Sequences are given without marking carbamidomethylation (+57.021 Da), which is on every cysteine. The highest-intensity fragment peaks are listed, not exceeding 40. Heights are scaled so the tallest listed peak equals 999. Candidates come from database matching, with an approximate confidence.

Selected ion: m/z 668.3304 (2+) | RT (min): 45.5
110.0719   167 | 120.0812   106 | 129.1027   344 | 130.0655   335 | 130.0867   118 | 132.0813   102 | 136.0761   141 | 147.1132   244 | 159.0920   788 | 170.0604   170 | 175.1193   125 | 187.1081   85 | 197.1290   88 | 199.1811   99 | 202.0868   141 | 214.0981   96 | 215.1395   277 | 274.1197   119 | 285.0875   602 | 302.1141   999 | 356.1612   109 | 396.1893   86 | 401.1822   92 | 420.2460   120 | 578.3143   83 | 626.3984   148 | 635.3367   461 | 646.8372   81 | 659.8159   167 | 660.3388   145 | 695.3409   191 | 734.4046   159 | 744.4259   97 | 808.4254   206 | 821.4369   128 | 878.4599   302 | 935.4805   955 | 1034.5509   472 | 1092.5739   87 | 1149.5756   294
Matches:
1. WDVGGSVGSASSVK (firm, 99%)
Mods: none
Error: -0.3 ppm
Matched intensity: 62%
Protein match: Rab-like protein 3 (RABL3, Q5HYI8)
Residues: 65-78
Organism: Homo sapiens
Observed mass: 1334.646 Da
Stretches of unproven order: S9-A10, S11-V13
Identified fragments: y1-H2O at 129.1027 | y1-NH3 at 130.0867 | y1 at 147.1132 | imm(W) at 159.0920 | SV internal at 187.1081 | a2 at 274.1197 | b2 at 302.1141 | b3 at 401.1822 | y4 at 420.2460 | y6 at 578.3143 | y7 at 635.3367 | precursor-NH3 2+ at 659.8159 | y8 at 734.4046 | y9 at 821.4369 | y10 at 878.4599 | y11 at 935.4805 | y12 at 1034.5509 | y13 at 1149.5756

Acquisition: The sample material stems from Homo sapiens. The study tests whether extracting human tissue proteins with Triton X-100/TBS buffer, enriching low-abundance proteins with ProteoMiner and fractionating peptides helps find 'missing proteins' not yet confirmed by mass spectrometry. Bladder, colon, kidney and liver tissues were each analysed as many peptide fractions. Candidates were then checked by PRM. The sample: material: bladder tissue; method: LC-MS/MS, Q Exactive HF. Tandem mass spectra were obtained by HCD.